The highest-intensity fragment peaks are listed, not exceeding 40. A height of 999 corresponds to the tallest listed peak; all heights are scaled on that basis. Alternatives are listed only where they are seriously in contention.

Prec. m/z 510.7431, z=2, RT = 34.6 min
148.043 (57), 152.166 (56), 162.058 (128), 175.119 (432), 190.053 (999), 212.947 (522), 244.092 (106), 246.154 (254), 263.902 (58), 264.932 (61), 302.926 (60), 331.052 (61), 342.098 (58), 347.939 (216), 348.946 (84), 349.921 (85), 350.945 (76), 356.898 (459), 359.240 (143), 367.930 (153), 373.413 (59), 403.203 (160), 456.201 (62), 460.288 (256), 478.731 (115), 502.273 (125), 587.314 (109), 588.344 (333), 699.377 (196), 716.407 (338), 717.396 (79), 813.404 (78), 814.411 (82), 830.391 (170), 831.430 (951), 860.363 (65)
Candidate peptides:
1. (ac)-M(ox)DQQTIAR | 99%
Precursor error: +1.0 ppm
Backbone bonds with an ion: 7 of 7
Protein: Uncharacterized protein (CHLRE_06g270600v5, A0A2K3DNA3)
Position in protein: 1-8
Taxon: Chlamydomonas reinhardtii
Neutral mass: 1019.472 Da
Order not shown by the fragments: none
Interpreted peaks: 175.119 [y1+]; 246.154 [y2+]; 359.240 [y3+]; 460.288 [y4+]; 588.344 [y5+]; 716.407 [y6+]; 831.430 [y7+]; 190.053 [b1+]; 699.377 [y6-NH3+]; 814.411 [y7-NH3+]; 162.058 [a1+]; 244.092 [internal DQ]

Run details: The specimen is from Chlamydomonas reinhardtii. Sample conditions: material: cells; extract: N-terminal peptides enriched by strong cation exchange; mix: wild type (light label) and metacaspase mutant (heavy label). The digestion used trypsin. MS instrument: Q Exactive HF | fragmentation: HCD.